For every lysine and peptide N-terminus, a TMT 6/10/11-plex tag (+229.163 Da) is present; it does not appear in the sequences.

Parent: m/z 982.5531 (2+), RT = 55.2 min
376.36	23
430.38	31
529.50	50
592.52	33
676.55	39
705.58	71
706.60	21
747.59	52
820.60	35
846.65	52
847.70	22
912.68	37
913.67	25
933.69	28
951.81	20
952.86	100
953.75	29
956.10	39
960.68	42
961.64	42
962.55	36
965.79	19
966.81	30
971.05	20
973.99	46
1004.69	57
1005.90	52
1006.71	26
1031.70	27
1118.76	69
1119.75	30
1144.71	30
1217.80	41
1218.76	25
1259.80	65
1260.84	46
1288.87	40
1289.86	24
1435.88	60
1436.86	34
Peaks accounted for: 376.36 -> y1 +K, 592.52 -> y3 +SE, 705.58 -> y4 +I, 820.60 -> y5 +N[+0.9840], 933.69 -> y6 +L, 1004.69 -> y7 +A, 1118.76 -> y8 +N, 1217.80 -> y9 +V, 1288.87 -> y10 +A, 1435.88 -> y11 +F, 430.38 -> b2 +EA, 529.50 -> b3 +V, 676.55 -> b4 +F, 747.59 -> b5 +A, 846.65 -> b6 +V, 960.68 -> b7 +N, 1031.70 -> b8 +A, 1144.71 -> b9 +L, 1259.80 -> b10 +N[+0.9840], 973.99 -> prec-H2O++, 706.60 -> y4 13C, 847.70 -> b6 13C, 1119.75 -> y8 13C, 1218.76 -> y9 13C, 1260.84 -> b10 13C, 1289.86 -> y10 13C, 1436.86 -> y11 13C
Leading candidate: EAVFAVNALN[+0.9840]ISEK
Confidence: secure
Modifications: deamidation on N10
Calculated mass: 1963.1032 Da
Precursor error: -5.9 ppm
Precursor neutral mass: 1963.092 Da
Stretches of unproven order: E1-A2, S12-E13

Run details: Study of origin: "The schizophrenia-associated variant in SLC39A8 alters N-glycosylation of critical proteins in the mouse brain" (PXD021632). Derived from Mus musculus. Cortex lysed in SDS, S-trap tryptic digestion, N-glycopeptide enrichment by HILIC and multi-lectin (ConA, WGA, RCA120), PNGase F deglycosylation, TMT 10-plex labelling, high-pH fractionation into 15 fractions, Orbitrap Fusion Lumos LC-MS/MS. Sample details: material: cerebral cortex; time: adult; extract: N-glycopeptides (HILIC and multi-lectin enrichment, PNGase F deglycosylated); fraction: 9. The enzyme used for digestion was trypsin. Fragmentation: CID; instrument: Orbitrap Fusion Lumos. Fragments were measured at unit resolution, so match them within 0.5 m/z.